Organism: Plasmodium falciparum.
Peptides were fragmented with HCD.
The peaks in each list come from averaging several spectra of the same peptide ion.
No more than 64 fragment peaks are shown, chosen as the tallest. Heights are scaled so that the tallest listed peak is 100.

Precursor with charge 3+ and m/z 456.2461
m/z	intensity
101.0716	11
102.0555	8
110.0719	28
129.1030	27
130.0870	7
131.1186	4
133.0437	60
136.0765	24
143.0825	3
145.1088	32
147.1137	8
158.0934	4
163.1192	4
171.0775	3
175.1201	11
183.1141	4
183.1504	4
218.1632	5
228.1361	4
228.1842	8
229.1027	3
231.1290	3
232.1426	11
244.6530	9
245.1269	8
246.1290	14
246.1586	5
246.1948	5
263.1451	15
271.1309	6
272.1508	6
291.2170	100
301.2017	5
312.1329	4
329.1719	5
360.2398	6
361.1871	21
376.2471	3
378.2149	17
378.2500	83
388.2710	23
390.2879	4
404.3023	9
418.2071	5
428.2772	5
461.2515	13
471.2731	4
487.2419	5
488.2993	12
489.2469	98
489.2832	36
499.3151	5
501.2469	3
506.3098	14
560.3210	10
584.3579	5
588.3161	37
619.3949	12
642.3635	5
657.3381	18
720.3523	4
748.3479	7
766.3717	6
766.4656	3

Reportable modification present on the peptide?
Yes, specifically an iTRAQ 4-plex tag on the N-terminus, carbamidomethylation on C5 and an iTRAQ 4-plex tag on K9.

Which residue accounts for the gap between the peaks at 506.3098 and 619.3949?
The residue matching the gap of 113.0851 is leucine or isoleucine (L/I), residue mass 113.0841.

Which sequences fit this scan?
1. (+144.10)-SEQVC(+57.02)LQSK(+144.10) (99%)

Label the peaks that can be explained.
Imm-Q at 101.0716, Imm-E at 102.0555, Imm-C(cam) at 133.0437, cleaved tag at 145.1088, internal-QV at 228.1361, b1 at 232.1426, y3-H2O++ at 244.6530, y1 at 291.2170, y2-H2O at 360.2398, b2 at 361.1871, y2 at 378.2500, a3 at 461.2515, y3-H2O at 488.2993, b3 at 489.2469, y3-NH3 at 489.2832, internal-QVC(+57.02)L at 501.2469, y3 at 506.3098, a4 at 560.3210, b4 at 588.3161, y4 at 619.3949, a5 at 720.3523, b5 at 748.3479